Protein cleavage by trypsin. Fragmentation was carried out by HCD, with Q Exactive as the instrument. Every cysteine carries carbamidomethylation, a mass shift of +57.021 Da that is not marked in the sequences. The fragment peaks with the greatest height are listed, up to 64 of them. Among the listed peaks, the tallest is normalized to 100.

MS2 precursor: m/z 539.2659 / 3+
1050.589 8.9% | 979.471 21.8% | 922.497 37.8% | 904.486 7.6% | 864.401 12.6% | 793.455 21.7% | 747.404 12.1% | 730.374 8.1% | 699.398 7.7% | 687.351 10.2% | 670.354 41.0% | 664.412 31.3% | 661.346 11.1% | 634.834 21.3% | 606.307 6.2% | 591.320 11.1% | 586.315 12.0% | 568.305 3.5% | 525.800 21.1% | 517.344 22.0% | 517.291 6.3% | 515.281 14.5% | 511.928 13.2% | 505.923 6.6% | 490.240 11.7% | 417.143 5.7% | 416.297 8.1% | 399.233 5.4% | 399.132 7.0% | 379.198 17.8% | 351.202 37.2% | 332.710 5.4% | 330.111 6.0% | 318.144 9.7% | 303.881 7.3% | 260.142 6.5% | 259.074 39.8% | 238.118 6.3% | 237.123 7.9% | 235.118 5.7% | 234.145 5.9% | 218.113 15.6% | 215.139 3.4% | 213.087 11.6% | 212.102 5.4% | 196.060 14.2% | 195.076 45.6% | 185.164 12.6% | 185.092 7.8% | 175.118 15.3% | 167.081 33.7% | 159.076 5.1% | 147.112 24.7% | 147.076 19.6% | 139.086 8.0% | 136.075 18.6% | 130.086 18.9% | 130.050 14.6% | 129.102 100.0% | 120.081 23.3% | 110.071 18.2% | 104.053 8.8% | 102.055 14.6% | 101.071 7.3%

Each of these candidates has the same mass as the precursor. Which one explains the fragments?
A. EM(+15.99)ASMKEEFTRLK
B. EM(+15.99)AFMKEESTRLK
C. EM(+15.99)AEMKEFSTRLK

A fits best. b and y ions with a match: 12 for A, 5 for B and 5 for C.

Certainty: almost certain
Peak identities: 147.112 is y1; 416.297 is y3; 517.344 is y4; 664.412 is y5; 332.710 is y5^2+; 793.455 is y6; 922.497 is y7; 1050.589 is y8; 525.800 is y8^2+; 591.320 is y9^2+; 634.834 is y10^2+; 670.354 is y11^2+; 129.102 is y1-18; 130.086 is y1-17; 904.486 is y7-18; 517.291 is y8-17^2+; 661.346 is y11-18^2+; 213.087 is b2-64; 259.074 is b2-18; 330.111 is b3-18; 417.143 is b4-18; 102.055 is a1; 104.053 is immonium M; 120.081 is immonium F